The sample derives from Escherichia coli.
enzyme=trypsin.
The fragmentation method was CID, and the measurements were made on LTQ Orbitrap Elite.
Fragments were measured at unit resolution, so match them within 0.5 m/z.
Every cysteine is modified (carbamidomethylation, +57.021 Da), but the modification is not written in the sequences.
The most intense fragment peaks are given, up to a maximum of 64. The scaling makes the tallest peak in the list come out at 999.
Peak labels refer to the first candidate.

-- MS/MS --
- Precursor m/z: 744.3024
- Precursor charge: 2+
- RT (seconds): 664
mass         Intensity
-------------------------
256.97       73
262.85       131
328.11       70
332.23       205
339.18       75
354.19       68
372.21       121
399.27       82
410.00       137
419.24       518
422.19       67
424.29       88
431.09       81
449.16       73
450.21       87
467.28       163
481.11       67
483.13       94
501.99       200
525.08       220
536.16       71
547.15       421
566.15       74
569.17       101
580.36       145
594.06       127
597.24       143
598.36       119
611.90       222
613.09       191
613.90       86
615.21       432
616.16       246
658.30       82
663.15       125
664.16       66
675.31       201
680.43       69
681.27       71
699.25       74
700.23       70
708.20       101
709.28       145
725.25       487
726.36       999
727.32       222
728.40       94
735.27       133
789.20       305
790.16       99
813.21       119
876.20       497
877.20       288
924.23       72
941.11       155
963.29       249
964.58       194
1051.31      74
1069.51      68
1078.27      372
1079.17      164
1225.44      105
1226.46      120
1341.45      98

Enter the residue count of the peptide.
Number of residues: 13.

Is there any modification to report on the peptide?
Yes: oxidation on M3.

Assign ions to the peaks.
332.23 [y3] | 419.24 [y4] | 547.15 [y5] | 675.31 [y6] | 789.20 [y7] | 876.20 [y8] | 963.29 [y9] | 1078.27 [y10] | 1225.44 [y11] | 262.85 [b2] | 410.00 [b3] | 525.08 [b4] | 611.90 [b5] | 699.25 [b6] | 813.21 [b7] | 941.11 [b8] | 1341.45 [b12] | 594.06 [b5-18] | 681.27 [b6-18] | 924.23 [b8-17] | 1051.31 [b9-18] | 735.27 [precursor-18(2+)] | 790.16 [y7 M+1] | 877.20 [y8 M+1] | 1079.17 [y10 M+1]

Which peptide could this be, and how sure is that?
MMM(+15.99)DSSNQQSNAK (95%)

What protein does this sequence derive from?
Methyl-accepting chemotaxis protein II (tar, P07017), residues 74 to 86.